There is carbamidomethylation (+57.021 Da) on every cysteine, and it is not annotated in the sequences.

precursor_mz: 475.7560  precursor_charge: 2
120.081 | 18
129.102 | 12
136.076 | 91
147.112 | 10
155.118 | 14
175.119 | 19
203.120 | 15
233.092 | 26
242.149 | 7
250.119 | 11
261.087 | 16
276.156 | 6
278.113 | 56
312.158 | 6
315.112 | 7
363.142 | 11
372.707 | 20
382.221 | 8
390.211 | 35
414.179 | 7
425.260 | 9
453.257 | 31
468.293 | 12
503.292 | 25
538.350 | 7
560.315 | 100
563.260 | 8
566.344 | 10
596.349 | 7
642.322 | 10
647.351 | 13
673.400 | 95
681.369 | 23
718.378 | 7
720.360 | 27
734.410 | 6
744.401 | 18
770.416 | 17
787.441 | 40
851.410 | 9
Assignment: NYIKEQR
Probability correct: 0.70
Alternatives: anything else, 0.30
Assignments:
ion	m/z
immonium Y	136.076
y1	175.119
a2	250.119
b2-NH3	261.087
b2	278.113
y4	560.315
y5	673.400

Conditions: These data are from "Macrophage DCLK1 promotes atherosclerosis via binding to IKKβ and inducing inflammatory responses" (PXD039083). Biological source: Homo sapiens. Sample conditions: strain: HEK293T; material: cell lysate immunoprecipitate; genotype: Flag-DCLK1 overexpression; extract: co-immunoprecipitation. Peptides were generated by digestion with trypsin. The peptide ions were fragmented by HCD; the mass spectrometer was Q Exactive Plus.